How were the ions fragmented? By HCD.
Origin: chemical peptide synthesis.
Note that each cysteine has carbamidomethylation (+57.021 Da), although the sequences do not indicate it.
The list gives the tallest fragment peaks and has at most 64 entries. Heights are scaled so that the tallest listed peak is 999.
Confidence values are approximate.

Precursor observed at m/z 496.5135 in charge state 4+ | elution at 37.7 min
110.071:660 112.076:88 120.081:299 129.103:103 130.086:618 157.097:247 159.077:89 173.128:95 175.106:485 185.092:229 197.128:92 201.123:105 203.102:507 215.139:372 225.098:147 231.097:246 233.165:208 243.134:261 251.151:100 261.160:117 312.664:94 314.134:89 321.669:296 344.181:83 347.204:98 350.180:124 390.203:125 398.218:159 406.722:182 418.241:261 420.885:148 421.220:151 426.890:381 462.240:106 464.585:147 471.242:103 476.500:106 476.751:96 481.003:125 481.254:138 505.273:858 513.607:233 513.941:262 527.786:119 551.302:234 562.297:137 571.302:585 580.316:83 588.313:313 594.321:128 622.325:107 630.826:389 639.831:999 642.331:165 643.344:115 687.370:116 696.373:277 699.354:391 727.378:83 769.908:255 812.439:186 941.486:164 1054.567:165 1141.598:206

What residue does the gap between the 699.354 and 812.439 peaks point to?
Between the peaks lies a gap of 113.085, matching leucine or isoleucine (L/I), for which the residue mass is 113.084.

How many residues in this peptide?
The peptide is 18 residues long.

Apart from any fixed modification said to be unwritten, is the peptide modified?
None to report.

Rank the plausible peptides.
TTEIFIHSLELGHSAATR
Assignment confidence: firm

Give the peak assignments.
110.071 (imm(H)), 120.081 (imm(F)), 159.077 (SA internal), 173.128 (SL-CO internal), 175.106 (a2), 185.092 (b2-H2O), 201.123 (SL internal), 203.102 (b2), 215.139 (EI-CO internal), 225.098 (HS internal), 231.097 (TE internal), 233.165 (IF-CO internal), 243.134 (EI internal), 251.151 (IH internal), 261.160 (IF internal), 312.664 (y6-H2O²⁺), 314.134 (b3-H2O), 321.669 (y6²⁺), 344.181 (TEI internal), 347.204 (y3), 350.180 (y7²⁺), 390.203 (EIF internal), 398.218 (FIH internal), 406.722 (y8²⁺), 418.241 (y4), 426.890 (y12³⁺), 462.240 (y9-H2O²⁺), 464.585 (y13³⁺), 471.242 (y9²⁺), 505.273 (y5), 513.607 (y14³⁺), 513.941 (y14³⁺ M+1), 527.786 (y10²⁺), 551.302 (y15³⁺), 562.297 (y11-H2O²⁺), 571.302 (y11²⁺), 594.321 (y16³⁺), 630.826 (y12-H2O²⁺), 639.831 (y12²⁺), 642.331 (y6), 687.370 (b6-H2O), 696.373 (y13²⁺), 699.354 (y7), 769.908 (y14²⁺), 812.439 (y8), 941.486 (y9), 1054.567 (y10), 1141.598 (y11)

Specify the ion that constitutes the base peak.
m/z: 639.831 | Ion: y12²⁺ | Description: the last 12 residues (HSLELGHSAATR), charge 2+

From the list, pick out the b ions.
b2.

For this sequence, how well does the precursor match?
The calculated m/z is 496.5128, so the error is +1.4 ppm.

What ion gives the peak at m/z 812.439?
m/z 812.439, ion y8, the last 8 residues (LGHSAATR), charge 1+.